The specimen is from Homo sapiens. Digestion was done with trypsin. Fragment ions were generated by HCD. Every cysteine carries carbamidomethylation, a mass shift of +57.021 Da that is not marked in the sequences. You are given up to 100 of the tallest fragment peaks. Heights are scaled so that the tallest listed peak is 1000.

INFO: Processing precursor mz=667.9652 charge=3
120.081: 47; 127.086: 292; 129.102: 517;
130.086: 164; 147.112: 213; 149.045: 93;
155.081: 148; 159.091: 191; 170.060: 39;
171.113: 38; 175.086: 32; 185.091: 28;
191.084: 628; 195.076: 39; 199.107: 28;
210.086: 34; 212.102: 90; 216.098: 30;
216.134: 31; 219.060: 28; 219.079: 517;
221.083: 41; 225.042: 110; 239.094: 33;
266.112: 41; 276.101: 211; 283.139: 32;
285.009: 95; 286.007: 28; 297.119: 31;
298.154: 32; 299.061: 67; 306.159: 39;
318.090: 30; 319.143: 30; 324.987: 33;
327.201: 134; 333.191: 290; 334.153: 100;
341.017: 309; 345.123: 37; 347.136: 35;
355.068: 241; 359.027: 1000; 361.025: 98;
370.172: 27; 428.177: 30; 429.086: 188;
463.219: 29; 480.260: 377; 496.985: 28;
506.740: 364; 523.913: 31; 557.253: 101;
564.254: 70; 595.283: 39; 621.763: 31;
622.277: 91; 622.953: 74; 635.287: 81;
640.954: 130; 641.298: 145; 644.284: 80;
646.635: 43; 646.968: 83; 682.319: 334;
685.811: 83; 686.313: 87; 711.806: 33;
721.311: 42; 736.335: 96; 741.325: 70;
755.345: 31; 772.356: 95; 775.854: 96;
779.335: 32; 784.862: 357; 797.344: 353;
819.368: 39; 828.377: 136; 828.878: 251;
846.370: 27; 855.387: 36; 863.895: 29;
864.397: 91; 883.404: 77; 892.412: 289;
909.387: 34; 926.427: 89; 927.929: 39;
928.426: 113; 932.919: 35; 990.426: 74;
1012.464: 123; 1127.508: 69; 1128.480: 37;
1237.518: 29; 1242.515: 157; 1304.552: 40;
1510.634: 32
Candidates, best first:
1. M(ox)AGASPTKDDSKDSDFWK: 99%
Formula: C85H128N22O32S
Monoisotopic mass: 2000.8786 Da
Precursor error: -2.4 ppm
Matched intensity: 64%
Organism: Homo sapiens
Order not shown by the fragments: none
Assignments: imm. F 120.081; y1-H2O 129.102; y1-NH3 130.086; y1 147.112; b2-CH4SO 155.081; imm. W 159.091; int. PT-CO 171.113; int. SP 185.091; a2 191.084; int. PT 199.107; b3-CH4SO 212.102; int. GAS 216.098; int. SK 216.134; b2 219.079; b3 276.101; b4-CH4SO 283.139; int. FW-CO 306.159; int. DDS 318.090; a4 319.143; int. PTK 327.201; y2 333.191; int. FW 334.153; b4 347.136; b5-CH4SO 370.172; y7²⁺ 463.219; y3 480.260; y8²⁺ 506.740; int. PTKDD 557.253; y9²⁺ 564.254; y4 595.283; y10²⁺ 621.763; int. PTKDDS 644.284; prec-CH4SO³⁺ 646.635; prec-CH4SO³⁺ isotope 646.968; y5 682.319; y11²⁺ 685.811; y11²⁺ isotope 686.313; y12²⁺ 736.335; y13-H2O²⁺ 775.854; y6-H2O 779.335; y13²⁺ 784.862; y6 797.344; y14-H2O²⁺ 819.368; y14²⁺ 828.377; y14²⁺ isotope 828.878; y15-NH3²⁺ 855.387; y15²⁺ 863.895; y16-H2O²⁺ 883.404; y16²⁺ 892.412; y17²⁺ 927.929; b10 990.426; y8 1012.464; y9 1127.508; y10 1242.515